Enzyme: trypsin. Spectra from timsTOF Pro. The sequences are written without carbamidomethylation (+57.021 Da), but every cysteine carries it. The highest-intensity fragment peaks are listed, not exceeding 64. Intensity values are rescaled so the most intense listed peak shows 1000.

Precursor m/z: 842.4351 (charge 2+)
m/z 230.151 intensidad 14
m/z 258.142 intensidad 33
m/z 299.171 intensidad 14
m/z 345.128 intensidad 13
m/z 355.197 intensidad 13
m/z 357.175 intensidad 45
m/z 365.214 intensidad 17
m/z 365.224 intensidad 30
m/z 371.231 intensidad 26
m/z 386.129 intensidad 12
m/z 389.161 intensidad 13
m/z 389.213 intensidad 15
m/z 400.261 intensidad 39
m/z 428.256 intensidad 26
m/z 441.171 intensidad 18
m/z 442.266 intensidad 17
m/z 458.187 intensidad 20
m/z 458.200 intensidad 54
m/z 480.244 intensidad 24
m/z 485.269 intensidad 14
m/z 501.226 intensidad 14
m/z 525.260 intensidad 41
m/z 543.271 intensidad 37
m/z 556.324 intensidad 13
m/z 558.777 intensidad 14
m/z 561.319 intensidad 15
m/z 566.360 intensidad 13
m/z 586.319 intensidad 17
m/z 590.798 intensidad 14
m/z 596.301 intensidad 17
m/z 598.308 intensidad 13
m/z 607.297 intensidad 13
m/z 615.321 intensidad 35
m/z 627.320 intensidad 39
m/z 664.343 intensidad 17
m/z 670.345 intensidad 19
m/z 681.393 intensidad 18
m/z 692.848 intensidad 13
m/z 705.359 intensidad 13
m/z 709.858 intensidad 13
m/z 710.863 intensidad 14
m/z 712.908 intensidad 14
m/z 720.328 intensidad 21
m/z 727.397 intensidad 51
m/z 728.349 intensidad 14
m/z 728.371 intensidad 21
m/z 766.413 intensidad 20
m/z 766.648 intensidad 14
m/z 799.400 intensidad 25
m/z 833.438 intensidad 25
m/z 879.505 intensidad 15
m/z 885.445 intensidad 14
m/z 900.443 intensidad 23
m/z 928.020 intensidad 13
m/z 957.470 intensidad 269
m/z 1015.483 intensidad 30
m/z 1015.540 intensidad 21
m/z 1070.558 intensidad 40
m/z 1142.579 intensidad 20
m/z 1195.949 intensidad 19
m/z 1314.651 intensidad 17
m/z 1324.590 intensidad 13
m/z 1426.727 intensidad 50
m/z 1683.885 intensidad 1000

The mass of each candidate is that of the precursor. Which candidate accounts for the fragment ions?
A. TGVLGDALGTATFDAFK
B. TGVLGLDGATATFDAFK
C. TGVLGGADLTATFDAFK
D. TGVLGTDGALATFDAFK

Answer: A
Per candidate, the matched b and y ions number 14 for A, 10 for B, 11 for C and 9 for D.

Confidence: 0.99
Ions assigned: a3 230.151, b3 258.142, internal LGDA 357.175, y3 365.214, b4 371.231, b5 428.256, y4 480.244, b6-H2O 525.260, b6 543.271, b7-H2O 596.301, y5 627.320, y14-NH3++ 705.359, b8 727.397, y6 728.371, b9-H2O 766.413, y7 799.400, prec-H2O++ 833.438, y8 900.443, y9 957.470, y10 1070.558, y14 1426.727